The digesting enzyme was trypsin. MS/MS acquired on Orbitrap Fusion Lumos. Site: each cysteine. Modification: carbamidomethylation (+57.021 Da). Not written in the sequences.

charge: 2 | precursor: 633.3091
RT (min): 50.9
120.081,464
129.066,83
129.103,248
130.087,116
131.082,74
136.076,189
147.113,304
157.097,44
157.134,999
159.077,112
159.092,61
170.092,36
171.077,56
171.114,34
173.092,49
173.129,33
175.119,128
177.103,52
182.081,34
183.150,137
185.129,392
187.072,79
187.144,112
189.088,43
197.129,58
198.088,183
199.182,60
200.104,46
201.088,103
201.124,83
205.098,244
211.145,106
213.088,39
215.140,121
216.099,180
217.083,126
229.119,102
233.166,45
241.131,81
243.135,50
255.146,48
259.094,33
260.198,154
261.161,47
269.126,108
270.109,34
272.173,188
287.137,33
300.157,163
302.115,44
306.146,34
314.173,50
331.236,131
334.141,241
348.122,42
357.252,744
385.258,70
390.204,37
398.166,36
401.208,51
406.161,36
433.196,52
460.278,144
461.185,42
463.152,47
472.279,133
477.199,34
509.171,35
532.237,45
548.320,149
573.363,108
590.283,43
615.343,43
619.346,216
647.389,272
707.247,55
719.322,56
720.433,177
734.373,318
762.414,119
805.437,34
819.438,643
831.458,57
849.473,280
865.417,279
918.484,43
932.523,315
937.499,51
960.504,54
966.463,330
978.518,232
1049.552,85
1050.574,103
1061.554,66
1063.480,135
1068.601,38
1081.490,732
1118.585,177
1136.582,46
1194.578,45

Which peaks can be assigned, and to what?
Imm-F at 120.081, y1-H2O at 129.103, y1-NH3 at 130.087, y1 at 147.113, a2 at 157.134, internal PI-CO at 183.150, b2 at 185.129, internal DT-CO at 189.088, internal LD-CO at 201.124, internal PI at 211.145, internal DP at 213.088, internal DT at 217.083, internal LD at 229.119, y2 at 260.198, b3 at 300.157, internal DTM at 348.122, y3 at 357.252, b4 at 401.208, internal DTMN[Deamidated] at 463.152, y4 at 472.279, internal MN[Deamidated]FD at 509.171, y5 at 619.346, y6 at 734.373, y7 at 865.417, y8 at 966.463, y9-H2O at 1063.480, y9 at 1081.490, y10 at 1194.578

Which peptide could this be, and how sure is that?
ALDTMN[Deamidated]FDPIK - near certain

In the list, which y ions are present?
y1, y2, y3, y4, y5, y6, y7, y8, y9 and y10.

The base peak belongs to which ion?
m/z: 157.134 | Ion: a2 | Description: the first 2 residues (AL), charge 1+, minus CO

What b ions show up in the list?
b2, b3 and b4.

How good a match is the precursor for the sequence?
The calculated m/z is 633.3077, so the error is +2.1 ppm.